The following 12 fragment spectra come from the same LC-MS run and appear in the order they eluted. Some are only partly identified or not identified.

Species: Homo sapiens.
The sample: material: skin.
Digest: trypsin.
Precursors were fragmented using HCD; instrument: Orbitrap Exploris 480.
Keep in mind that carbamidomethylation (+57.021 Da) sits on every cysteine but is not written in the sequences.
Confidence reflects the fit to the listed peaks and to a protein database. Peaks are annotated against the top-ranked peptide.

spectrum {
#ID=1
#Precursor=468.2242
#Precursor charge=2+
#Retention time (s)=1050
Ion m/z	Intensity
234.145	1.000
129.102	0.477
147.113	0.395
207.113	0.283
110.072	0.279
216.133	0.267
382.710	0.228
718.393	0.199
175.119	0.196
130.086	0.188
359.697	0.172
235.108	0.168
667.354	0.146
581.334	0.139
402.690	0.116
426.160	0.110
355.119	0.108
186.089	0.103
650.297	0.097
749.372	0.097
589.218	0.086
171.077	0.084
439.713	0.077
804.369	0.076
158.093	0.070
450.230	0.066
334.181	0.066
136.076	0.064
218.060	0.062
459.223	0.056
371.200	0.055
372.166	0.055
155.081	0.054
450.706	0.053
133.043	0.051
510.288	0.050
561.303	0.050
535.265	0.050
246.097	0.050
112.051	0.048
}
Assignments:
m/z 147.113: y_1
m/z 234.145: y_2
m/z 510.288: y_4
m/z 581.334: y_5
m/z 718.393: y_6
m/z 359.697: y_6 2+
m/z 439.713: y_7 2+
m/z 218.060: b_2
m/z 355.119: b_3
m/z 426.160: b_4
m/z 589.218: b_5
m/z 129.102: y_1-H2O
m/z 130.086: y_1-NH3
m/z 216.133: y_2-H2O
m/z 459.223: prec-H2O 2+
m/z 207.113: int(AY-CO)
m/z 235.108: int(AY)
m/z 372.166: int(HAY)
m/z 110.072: imm H
m/z 133.043: imm C(cam)
m/z 136.076: imm Y
Best match: GCHAYLSK 0.99
Formula: C40H62N12O12S | Protein match: Adenylyl cyclase-associated protein 1 (CAP1, Q01518) | Residues: 415-422 | Neutral mass: 934.434 Da

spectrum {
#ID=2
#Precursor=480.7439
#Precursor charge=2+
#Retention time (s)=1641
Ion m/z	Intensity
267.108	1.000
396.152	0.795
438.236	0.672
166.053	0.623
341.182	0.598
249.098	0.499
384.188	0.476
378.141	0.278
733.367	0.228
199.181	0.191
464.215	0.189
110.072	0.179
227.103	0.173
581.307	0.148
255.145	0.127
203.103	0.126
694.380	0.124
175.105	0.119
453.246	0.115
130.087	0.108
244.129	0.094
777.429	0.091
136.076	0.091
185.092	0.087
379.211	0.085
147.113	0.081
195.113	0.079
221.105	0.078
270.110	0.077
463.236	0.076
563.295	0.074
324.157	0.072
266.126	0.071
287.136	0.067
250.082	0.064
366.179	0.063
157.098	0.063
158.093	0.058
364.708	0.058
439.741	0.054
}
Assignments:
m/z 166.053: y_1
m/z 203.103: b_2
m/z 453.246: b_4
m/z 581.307: b_5
m/z 185.092: b_2-H2O
m/z 563.295: b_5-H2O
m/z 777.429: b_7-H2O
m/z 175.105: a_2
m/z 379.211: int(IHQ)
m/z 110.072: imm H
Best match: TTIHQLTM[+15.9949] 0.99
Formula: C40H69N11O14S | Protein match: Desmoplakin (DSP, P15924) | Residues: 1375-1382 | Neutral mass: 959.473 Da

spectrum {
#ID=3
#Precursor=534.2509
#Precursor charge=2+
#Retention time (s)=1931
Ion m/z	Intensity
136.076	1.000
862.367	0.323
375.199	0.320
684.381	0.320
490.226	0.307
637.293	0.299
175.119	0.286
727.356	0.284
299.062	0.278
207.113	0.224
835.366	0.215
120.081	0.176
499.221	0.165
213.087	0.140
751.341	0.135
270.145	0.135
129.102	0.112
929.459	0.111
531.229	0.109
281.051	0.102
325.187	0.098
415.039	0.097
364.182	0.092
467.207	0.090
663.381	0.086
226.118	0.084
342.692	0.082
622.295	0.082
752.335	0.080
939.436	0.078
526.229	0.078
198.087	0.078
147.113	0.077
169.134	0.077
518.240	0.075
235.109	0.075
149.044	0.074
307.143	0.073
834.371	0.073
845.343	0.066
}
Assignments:
m/z 147.113: y_1
m/z 307.143: y_2
m/z 531.229: y_4
m/z 727.356: y_6
m/z 364.182: y_6 2+
m/z 939.436: y_8
m/z 226.118: b_2
m/z 129.102: y_1-H2O
Best match: QPDPVSHCK 0.90
Formula: C44H70N14O15S | Protein match: Integrin beta-1 (ITGB1, P05556) | Residues: 684-692 | Neutral mass: 1066.487 Da

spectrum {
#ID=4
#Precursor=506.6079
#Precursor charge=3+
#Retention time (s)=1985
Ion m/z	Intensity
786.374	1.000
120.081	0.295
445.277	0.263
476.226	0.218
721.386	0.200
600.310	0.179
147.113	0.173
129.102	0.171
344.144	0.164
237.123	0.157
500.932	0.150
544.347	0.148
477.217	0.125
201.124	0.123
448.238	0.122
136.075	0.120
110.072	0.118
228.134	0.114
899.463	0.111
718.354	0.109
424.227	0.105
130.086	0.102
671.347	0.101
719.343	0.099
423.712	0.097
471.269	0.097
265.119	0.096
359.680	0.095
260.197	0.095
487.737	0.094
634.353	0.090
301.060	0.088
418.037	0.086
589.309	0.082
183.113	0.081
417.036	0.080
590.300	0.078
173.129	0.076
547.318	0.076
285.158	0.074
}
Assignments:
m/z 147.113: y_1
m/z 260.197: y_2
m/z 445.277: y_4
m/z 544.347: y_5
m/z 228.134: b_2
m/z 718.354: b_6
m/z 359.680: b_6 2+
m/z 423.712: b_7 2+
m/z 487.737: b_8 2+
m/z 129.102: y_1-H2O
m/z 130.086: y_1-NH3
m/z 476.226: b_4-H2O
m/z 589.309: b_5-H2O
m/z 590.300: b_5-NH3
m/z 500.932: prec-NH3 3+
m/z 285.158: int(QVG)
m/z 110.072: imm H
Best match: QVEHLE[-18.0106]QQVGQLK 0.75 or QVE[-18.0106]HLEQQVGQLK 0.15
Protein match: Involucrin (IVL, P07476) | Residues: 419-431 | Neutral mass: 1516.802 Da

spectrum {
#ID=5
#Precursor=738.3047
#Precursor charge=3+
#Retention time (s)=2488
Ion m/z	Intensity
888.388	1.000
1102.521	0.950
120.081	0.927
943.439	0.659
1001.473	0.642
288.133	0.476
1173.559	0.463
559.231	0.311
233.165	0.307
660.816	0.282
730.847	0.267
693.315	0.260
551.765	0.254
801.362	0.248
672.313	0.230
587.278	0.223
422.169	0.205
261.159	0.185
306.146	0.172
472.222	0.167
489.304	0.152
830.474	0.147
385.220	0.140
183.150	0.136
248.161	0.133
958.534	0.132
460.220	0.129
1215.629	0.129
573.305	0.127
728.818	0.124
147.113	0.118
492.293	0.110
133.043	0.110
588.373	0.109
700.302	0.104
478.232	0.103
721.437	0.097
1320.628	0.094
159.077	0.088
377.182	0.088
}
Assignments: none made
Best match: unidentified
Neutral mass: 2211.892 Da

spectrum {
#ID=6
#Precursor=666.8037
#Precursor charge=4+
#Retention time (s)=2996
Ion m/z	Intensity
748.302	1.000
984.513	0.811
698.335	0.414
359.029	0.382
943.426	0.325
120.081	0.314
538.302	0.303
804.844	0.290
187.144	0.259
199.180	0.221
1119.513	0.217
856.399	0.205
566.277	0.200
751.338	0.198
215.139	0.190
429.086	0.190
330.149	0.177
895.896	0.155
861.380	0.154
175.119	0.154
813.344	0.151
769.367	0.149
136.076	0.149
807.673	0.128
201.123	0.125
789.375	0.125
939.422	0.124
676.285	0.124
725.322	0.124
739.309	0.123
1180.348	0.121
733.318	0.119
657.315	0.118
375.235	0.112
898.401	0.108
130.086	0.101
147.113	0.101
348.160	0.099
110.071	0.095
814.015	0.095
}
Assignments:
m/z 175.119: y_1
m/z 375.235: y_3
m/z 538.302: y_4
m/z 698.335: y_5
m/z 769.367: y_6
m/z 856.399: y_7
m/z 943.426: y_8
m/z 813.344: y_22 3+
m/z 748.302: b_14 2+
m/z 804.844: b_15 2+
m/z 861.380: b_16 2+
m/z 895.896: b_17-H2O 2+
m/z 199.180: a_2
m/z 187.144: int(LT-CO)
m/z 201.123: int(LS)
m/z 215.139: int(LT)
m/z 110.071: imm H
m/z 136.076: imm Y
Best match: LLTSHTGNTSNSEDILSSACYTVR with a calcium ion in place of two protons (+37.947 Da); the site is not settled 0.40
Neutral mass: 2663.186 Da

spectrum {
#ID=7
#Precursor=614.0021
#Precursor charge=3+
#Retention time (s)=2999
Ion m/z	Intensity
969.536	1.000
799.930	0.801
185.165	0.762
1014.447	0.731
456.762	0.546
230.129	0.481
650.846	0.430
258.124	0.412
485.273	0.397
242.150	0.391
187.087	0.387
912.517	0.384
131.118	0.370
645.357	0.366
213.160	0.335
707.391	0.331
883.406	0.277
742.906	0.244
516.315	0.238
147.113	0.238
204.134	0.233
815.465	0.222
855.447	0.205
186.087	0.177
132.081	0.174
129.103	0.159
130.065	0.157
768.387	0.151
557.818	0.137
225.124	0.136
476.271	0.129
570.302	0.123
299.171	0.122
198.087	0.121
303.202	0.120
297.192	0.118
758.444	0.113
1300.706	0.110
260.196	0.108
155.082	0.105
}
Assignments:
m/z 147.113: y_1
m/z 260.196: y_2
m/z 557.818: y_10 2+
m/z 650.846: y_12 2+
m/z 707.391: y_13 2+
m/z 742.906: y_14 2+
m/z 799.930: y_15 2+
m/z 242.150: b_2
m/z 129.103: y_1-H2O
m/z 855.447: y_16-NH3 2+
m/z 225.124: b_2-NH3
m/z 299.171: int(NAI)
Best match: LQNAIADAEQRGELALK 0.90
Formula: C78H134N24O27 | Protein match: Keratin, type II cytoskeletal 5 (KRT5, P13647) | Residues: 410-426 | Neutral mass: 1838.984 Da

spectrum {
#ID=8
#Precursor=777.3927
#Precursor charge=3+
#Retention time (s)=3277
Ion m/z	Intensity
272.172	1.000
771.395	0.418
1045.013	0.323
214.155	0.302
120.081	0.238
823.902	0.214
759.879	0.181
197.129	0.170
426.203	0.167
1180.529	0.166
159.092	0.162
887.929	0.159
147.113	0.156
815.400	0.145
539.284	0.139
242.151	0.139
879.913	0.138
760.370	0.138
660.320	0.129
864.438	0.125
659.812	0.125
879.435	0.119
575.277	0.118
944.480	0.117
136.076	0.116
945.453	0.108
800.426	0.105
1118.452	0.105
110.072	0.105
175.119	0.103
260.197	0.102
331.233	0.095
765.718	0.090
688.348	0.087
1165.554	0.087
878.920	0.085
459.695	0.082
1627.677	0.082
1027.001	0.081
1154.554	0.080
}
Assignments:
m/z 147.113: y_1
m/z 260.197: y_2
m/z 331.233: y_3
m/z 659.812: y_12 2+
m/z 759.879: y_14 2+
m/z 823.902: y_15 2+
m/z 887.929: y_16 2+
m/z 944.480: y_17 2+
m/z 1045.013: y_19 2+
m/z 242.151: b_2
m/z 815.400: y_15-NH3 2+
m/z 878.920: y_16-H2O 2+
m/z 879.435: y_16-NH3 2+
m/z 426.203: b_4-NH3
m/z 539.284: b_5-NH3
m/z 1027.001: b_19-H2O 2+
m/z 214.155: a_2
m/z 771.395: prec-H2O 3+
Best match: QISNLQQSISDAEQRGEN[+0.9840]ALK 0.70 or QISNLQQSISDAEQ[+0.9840]RGENALK 0.20
Protein match: Keratin, type II cytoskeletal 1 (KRT1, P04264) | Residues: 418-438 | Neutral mass: 2329.156 Da

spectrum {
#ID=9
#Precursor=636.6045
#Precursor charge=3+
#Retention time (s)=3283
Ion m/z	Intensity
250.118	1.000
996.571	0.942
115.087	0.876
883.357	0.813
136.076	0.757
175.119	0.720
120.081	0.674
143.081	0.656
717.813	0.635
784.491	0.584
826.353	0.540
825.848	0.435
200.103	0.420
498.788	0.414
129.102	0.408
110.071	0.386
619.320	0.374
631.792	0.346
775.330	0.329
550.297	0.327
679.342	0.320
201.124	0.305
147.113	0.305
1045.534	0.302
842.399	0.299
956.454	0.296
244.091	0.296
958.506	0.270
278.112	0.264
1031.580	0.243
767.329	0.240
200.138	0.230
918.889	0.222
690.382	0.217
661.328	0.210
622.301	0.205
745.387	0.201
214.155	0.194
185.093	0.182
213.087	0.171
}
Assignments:
m/z 175.119: y_1
m/z 550.297: y_4
m/z 679.342: y_5
m/z 842.399: y_6
m/z 956.454: y_7
m/z 717.813: y_12 2+
m/z 775.330: y_13 2+
m/z 825.848: y_14 2+
m/z 883.357: y_15 2+
m/z 918.889: y_16 2+
m/z 143.081: b_2
m/z 661.328: y_5-H2O
m/z 115.087: a_2
m/z 250.118: int(NY-CO)
m/z 278.112: int(NY)
m/z 120.081: imm F
m/z 136.076: imm Y
m/z 826.353: y_14 2+ 13C
Best match: AADTDGDGQVNYEEFVR and a sodium ion in place of a proton (+21.982 Da), position not fixed by the fragments 0.90
Protein match: Calmodulin-like protein 3 (CALML3, P27482) | Residues: 128-144 | Neutral mass: 1906.792 Da

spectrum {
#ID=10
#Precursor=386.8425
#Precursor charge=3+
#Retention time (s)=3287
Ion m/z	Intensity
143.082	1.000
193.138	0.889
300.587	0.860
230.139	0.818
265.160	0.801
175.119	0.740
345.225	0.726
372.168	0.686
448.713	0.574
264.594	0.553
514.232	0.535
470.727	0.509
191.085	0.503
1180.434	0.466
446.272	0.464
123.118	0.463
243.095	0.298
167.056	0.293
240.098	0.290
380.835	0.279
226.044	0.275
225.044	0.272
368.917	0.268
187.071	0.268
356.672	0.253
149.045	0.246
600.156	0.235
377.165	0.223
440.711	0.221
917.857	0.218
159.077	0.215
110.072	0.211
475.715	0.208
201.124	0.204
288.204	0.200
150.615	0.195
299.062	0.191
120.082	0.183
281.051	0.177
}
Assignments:
m/z 175.119: y_1
m/z 288.204: y_2
m/z 345.225: y_3
m/z 446.272: y_4
m/z 356.672: y_6 2+
m/z 470.727: y_8 2+
m/z 600.156: b_5
m/z 191.085: a_2
m/z 380.835: prec-H2O 3+
Best match: SMVEDITGLR plus a calcium ion in place of two protons (+37.947 Da), site not determined 0.90
Protein match: Desmoplakin (DSP, P15924) | Residues: 2792-2801 | Neutral mass: 1157.506 Da

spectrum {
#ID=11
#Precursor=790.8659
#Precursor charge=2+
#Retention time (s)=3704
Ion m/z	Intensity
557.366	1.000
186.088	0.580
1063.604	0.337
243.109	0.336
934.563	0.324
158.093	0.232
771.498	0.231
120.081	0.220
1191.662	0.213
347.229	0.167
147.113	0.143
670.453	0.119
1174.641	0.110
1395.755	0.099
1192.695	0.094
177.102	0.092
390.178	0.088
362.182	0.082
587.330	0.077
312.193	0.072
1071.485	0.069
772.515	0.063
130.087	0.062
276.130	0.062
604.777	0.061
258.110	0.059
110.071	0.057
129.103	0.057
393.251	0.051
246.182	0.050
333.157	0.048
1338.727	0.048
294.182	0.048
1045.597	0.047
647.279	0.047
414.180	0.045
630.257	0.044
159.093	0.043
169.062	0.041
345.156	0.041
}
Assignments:
m/z 147.113: y_1
m/z 1071.485: y_8
m/z 604.777: y_9 2+
m/z 129.103: y_1-H2O
m/z 130.087: y_1-NH3
m/z 110.071: imm H
m/z 159.093: imm W
Best match: VSWHYCMIDIEK 0.80
Neutral mass: 1579.717 Da

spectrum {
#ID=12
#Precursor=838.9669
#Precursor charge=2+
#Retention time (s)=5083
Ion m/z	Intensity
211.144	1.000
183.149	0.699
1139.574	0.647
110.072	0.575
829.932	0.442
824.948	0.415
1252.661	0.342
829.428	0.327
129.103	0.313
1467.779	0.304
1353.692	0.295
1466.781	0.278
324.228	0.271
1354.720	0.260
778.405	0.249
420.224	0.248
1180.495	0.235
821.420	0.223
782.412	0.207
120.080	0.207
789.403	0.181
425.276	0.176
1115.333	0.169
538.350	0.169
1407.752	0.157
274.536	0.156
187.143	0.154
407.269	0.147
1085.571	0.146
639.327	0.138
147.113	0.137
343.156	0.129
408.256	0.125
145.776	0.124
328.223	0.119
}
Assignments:
m/z 147.113: y_1
m/z 420.224: y_3
m/z 1139.574: y_10
m/z 1252.661: y_11
m/z 1353.692: y_12
m/z 1466.781: y_13
m/z 211.144: b_2
m/z 324.228: b_3
m/z 425.276: b_4
m/z 129.103: y_1-H2O
m/z 407.269: b_4-H2O
m/z 183.149: a_2
m/z 328.223: int(LLT)
m/z 1467.779: y_13 13C
Best match: PLLTLGLDYTGISWK 0.90
Formula: C80H125N17O22 | Protein match: Xaa-Pro aminopeptidase 1 (XPNPEP1, Q9NQW7) | Residues: 165-179 | Neutral mass: 1675.919 Da